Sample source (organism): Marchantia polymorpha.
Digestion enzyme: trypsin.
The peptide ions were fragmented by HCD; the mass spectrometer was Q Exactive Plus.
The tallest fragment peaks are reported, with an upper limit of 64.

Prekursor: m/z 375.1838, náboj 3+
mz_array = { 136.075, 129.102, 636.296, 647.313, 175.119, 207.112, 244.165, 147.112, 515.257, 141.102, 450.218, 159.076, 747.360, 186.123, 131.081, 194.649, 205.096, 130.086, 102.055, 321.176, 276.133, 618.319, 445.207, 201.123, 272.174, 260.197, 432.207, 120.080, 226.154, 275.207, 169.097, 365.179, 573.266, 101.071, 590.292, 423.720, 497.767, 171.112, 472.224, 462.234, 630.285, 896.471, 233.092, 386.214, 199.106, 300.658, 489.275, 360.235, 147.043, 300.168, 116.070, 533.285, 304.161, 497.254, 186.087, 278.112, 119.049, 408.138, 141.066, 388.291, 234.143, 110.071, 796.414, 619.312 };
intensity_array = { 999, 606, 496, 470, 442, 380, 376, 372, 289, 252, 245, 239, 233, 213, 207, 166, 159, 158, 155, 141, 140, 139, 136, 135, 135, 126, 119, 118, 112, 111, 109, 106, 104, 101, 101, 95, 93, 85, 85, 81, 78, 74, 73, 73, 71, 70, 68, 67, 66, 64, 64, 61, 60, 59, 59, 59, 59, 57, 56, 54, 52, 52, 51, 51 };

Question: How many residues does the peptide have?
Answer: Number of residues: 9.

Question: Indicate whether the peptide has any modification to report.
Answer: No, none.

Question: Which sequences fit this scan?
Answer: YNVEEEGKR, 99%

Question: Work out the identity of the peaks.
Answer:
102.055,E immonium
136.075,Y immonium
175.119,y1
278.112,b2
300.658,y5-18^2
360.235,y3
365.179,y6-18^2
423.720,y7^2
472.224,y8-17^2
489.275,y4
618.319,y5
747.360,y6

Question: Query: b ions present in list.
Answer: b2.

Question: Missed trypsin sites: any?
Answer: 1 skipped, after K8.